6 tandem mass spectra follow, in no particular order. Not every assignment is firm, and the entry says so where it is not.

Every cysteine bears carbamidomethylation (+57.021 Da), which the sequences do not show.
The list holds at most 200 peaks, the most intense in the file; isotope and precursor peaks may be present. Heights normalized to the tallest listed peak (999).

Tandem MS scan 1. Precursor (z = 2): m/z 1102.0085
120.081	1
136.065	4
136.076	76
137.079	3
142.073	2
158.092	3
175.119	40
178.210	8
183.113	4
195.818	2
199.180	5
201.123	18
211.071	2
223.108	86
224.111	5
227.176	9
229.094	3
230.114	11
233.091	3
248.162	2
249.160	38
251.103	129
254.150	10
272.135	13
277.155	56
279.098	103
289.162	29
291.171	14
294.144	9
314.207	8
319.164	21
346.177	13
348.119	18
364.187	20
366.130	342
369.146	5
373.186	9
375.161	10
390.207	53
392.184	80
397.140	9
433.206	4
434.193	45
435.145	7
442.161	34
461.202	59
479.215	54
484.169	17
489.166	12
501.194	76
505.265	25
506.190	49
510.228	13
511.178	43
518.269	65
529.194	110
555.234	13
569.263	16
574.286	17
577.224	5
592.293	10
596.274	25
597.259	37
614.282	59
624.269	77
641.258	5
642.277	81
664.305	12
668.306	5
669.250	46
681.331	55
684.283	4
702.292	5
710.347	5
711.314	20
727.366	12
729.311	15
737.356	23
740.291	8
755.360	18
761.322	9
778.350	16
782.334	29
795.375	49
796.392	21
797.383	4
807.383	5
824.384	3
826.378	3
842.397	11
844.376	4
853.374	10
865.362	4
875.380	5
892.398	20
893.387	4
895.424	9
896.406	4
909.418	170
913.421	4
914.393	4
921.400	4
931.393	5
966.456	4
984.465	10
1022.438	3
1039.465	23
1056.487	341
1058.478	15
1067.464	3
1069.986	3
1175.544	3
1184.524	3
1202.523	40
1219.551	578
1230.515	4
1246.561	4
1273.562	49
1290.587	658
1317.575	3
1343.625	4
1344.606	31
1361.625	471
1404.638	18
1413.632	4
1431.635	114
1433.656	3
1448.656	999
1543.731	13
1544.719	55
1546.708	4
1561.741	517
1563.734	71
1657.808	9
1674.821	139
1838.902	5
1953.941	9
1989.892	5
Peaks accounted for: imm F (120.081), imm Y (136.076), imm Y+i (137.079), y1-17 (158.092), y1 (175.119), int. LS-18 (183.113), int. LL-28 (199.180), int. LS (201.123), a2 (223.108), a2+i (224.111), int. LL (227.176), int. NN (229.094), int. QT (230.114), b2-18 (233.091), int. YL-28 (249.160), b2 (251.103), y2-17 (272.135), int. YL (277.155), int. YD (279.098), y2 (289.162), int. LLS (314.207), b3-18 (348.119), b3 (366.130), y3-17 (373.186), y3 (390.207), int. DYL (392.184), int. YDY (442.161), int. DYLL (505.265), b4-18 (511.178), y4 (518.269), b4 (529.194), a5 (614.282), b5-18 (624.269), b5 (642.277), y5-17 (664.305), y5 (681.331), a6 (727.366), b6-18 (737.356), b6 (755.360), y6-17 (778.350), y6 (795.375), b7-18 (824.384), b7 (842.397), y7-17 (892.398), b8-18 (895.424), y7 (909.418), b9-18 (966.456), b9 (984.465), y8-17 (1039.465), y8 (1056.487), y9-17 (1202.523), y9 (1219.551), y10-17 (1273.562), y10 (1290.587), y11-18 (1343.625), y11-17 (1344.606), y11 (1361.625), y12-17 (1431.635), y12 (1448.656), y13-18 (1543.731), y13-17 (1544.719), y13 (1561.741), y14-17 (1657.808), y14 (1674.821)
Proposed sequence: SYDYLLSAAYFNNYQTNR
Chance of being right: 0.99
Modifications: none
Share of listed intensity explained: 86%
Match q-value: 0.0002
Protein's organism: Trichoplusia ni

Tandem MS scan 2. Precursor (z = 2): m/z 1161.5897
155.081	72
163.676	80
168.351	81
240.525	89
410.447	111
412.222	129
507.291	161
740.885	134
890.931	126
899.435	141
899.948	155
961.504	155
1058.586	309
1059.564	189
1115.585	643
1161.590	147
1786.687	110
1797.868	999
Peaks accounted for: int. PG (155.081), b5 (412.222), b6-18 (507.291), y19-17^2 (890.931), y19^2 (899.435), y10 (961.504), y12 (1115.585), prec^2 (1161.590), y19 (1797.868)
Proposed sequence: IGSPGLPGEVGNEGPPGVQGFTGAK
Chance of being right: 0.60
Competing matches: anything else (confidence 0.40)

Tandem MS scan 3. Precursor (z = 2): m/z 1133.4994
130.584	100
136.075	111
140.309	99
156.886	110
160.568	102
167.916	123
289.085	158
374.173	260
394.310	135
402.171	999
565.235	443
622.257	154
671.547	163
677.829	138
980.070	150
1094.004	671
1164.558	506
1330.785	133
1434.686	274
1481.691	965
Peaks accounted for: imm Y (136.075), b2 (289.085), a3 (374.173), b3 (402.171), b4 (565.235), b5 (622.257), y10 (1164.558), y13 (1481.691)
Proposed sequence: [Acetyl]-MDIYGYPGYPYNQSDELAK
Chance of being right: 0.90
Modifications: acetylation on the N-terminus
Share of listed intensity explained: 62%
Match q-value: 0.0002
Protein's organism: Trichoplusia ni

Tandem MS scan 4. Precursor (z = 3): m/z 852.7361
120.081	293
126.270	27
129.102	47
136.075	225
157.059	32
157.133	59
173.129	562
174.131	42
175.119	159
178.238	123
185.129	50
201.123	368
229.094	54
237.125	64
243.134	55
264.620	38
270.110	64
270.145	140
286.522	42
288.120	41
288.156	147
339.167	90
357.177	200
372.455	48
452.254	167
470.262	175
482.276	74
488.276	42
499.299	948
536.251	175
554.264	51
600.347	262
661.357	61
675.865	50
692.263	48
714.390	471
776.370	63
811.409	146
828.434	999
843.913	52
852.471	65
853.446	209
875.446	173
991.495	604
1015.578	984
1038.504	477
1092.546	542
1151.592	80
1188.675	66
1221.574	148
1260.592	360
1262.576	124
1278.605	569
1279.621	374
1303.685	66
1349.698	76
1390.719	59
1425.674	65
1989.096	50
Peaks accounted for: imm F (120.081), imm Y (136.075), a2 (173.129), a2+i (174.131), y1 (175.119), b2 (201.123), int. NN (229.094), int. GET-18 (270.110), b3-18 (270.145), int. GET (288.120), b3 (288.156), b4-18 (357.177), b5-18 (470.262), y4-17 (482.276), b5 (488.276), y4 (499.299), y5 (600.347), y6 (714.390), y7-17 (811.409), y7 (828.434), y8 (991.495), y9 (1092.546), y10 (1221.574), b12-18 (1260.592), b12 (1278.605), y12 (1425.674)
Proposed sequence: SLSSLVDNSNNFGETYNNTPNLR
Chance of being right: 0.99
Modifications: none
Share of listed intensity explained: 65%
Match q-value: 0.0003
Protein's organism: Trichoplusia ni

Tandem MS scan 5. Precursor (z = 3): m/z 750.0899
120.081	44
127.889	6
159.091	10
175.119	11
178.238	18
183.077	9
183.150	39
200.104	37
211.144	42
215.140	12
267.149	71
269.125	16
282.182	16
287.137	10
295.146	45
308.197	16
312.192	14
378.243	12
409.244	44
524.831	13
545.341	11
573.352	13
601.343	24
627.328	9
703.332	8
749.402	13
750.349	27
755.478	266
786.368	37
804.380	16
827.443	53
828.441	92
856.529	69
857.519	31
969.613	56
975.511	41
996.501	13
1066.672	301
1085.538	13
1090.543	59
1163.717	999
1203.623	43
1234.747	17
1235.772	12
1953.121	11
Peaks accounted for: y1 (175.119), b2-17 (183.077), int. PL-28 (183.150), b2 (200.104), int. PL (211.144), int. LT (215.140), b3-18 (269.125), int. PLA (282.182), b3 (287.137), int. PPL (308.197), int. TPL (312.192), y7^2 (378.243), int. PPLT (409.244), y10-18^2 (524.831), y5 (545.341), y11-18^2 (573.352), b7 (703.332), y7 (755.478), b8-18 (786.368), b8 (804.380), y8 (856.529), y9 (969.613), b10-18 (996.501), y10 (1066.672), b11 (1085.538), y11 (1163.717), y12 (1234.747)
Proposed sequence: AQSLSSETPLAPPLTPLLTGVR
Chance of being right: 0.90
Modifications: none
Share of listed intensity explained: 78%
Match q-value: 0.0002

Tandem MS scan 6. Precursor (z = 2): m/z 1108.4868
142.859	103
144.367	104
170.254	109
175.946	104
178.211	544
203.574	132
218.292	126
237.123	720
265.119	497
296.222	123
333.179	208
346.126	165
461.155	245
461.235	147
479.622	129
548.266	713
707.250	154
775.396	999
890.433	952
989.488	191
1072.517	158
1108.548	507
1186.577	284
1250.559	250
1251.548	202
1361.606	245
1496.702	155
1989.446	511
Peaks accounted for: a2 (237.123), b2 (265.119), y3 (333.179), int. TDE (346.126), int. TDED (461.155), y4 (461.235), y5 (548.266), b6-18 (707.250), y8 (775.396), y9 (890.433), y10 (989.488), y12-64 (1186.577), y12 (1250.559), y13-17 (1361.606)
Proposed sequence: TYTDEDLQNM[Oxidation]VDGGLSQADK
Chance of being right: 0.90
Modifications: oxidation on M10
Share of listed intensity explained: 66%
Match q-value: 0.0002
Protein's organism: Trichoplusia ni

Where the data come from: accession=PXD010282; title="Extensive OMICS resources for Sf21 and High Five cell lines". Species listed for the study: Spodoptera frugiperda and Trichoplusia ni. The digest was prepared with trypsin. Fragment peaks have been charge-reduced to 1+ wherever their charge could be determined.